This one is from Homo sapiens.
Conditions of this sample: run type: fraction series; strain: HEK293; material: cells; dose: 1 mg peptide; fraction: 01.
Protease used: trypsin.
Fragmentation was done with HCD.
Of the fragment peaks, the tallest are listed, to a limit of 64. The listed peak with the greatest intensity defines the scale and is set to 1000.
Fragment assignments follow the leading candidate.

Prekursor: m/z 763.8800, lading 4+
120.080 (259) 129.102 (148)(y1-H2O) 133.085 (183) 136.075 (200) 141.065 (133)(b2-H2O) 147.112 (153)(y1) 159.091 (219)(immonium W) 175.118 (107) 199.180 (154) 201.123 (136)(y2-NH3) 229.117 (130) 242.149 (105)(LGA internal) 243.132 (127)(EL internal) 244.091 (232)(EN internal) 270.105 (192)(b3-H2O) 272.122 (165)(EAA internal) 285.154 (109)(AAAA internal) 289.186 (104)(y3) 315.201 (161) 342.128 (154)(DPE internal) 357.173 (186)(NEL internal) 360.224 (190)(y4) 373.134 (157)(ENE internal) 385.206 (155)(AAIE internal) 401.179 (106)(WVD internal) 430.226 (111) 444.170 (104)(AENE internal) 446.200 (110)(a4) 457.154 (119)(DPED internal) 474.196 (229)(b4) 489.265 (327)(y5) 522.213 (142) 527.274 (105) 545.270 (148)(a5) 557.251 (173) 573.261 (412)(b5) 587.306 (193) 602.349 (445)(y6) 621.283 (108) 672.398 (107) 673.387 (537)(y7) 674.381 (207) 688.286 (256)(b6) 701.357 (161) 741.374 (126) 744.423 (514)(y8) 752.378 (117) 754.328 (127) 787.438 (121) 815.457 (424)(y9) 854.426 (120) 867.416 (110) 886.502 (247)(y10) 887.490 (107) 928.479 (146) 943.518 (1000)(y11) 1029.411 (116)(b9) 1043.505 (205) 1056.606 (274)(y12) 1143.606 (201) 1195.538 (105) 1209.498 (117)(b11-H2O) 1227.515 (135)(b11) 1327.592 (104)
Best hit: GTEWVDPEDPTVIAENELLGAAAAIEAAAK isolated at M+1 - leaning; GTEWVDPEDPTVIAEN(+0.98)ELLGAAAAIEAAAK - doubtful
From protein: Talin-1 (TLN1, Q9Y490)
Taxon: Homo sapiens